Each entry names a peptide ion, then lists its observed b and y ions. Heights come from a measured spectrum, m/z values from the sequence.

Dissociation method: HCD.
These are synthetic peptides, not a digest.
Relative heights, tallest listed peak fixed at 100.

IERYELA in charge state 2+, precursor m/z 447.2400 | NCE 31
203.139   8.0 <y(2)>
243.134   3.0 <b(2)>
332.182   11.0 <y(3)>
346.174   6.0 <b(5)^2>
399.235   10.0 <b(3)>
562.298   9.0 <b(4)>
651.346   13.0 <y(5)>
691.341   100.0 <b(5)>
780.389   30.0 <y(6)>
804.425   12.0 <b(6)>

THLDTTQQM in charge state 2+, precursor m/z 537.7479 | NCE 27
150.058   63.0 <y(1)>
239.114   30.0 <b(2)>
278.117   55.0 <y(2)>
335.164   9.0 <b(6)^2>
352.198   22.0 <b(3)>
399.193   23.0 <b(7)^2>
406.175   5.0 <y(3)>
463.222   17.0 <b(8)^2>
467.225   27.0 <b(4)>
507.223   4.0 <y(4)>
568.273   39.0 <b(5)>
608.271   3.0 <y(5)>
669.320   61.0 <b(6)>
797.379   100.0 <b(7)>
925.437   52.0 <b(8)>

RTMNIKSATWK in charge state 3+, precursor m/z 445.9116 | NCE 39
147.113   31.0 <y(1)>
258.156   7.0 <b(2)>
333.192   26.0 <y(2)>
389.197   30.0 <b(3)>
416.229   8.0 <b(7)^2>
434.240   14.0 <y(3)>
451.747   3.0 <b(8)^2>
502.271   1.0 <b(9)^2>
503.239   100.0 <b(4)>
505.277   6.0 <y(4)>
592.309   26.0 <y(5)>
616.324   27.0 <b(5)>
720.404   8.0 <y(6)>
744.419   9.0 <b(6)>
831.451   1.0 <b(7)>
902.488   2.0 <b(8)>
1003.535   1.0 <b(9)>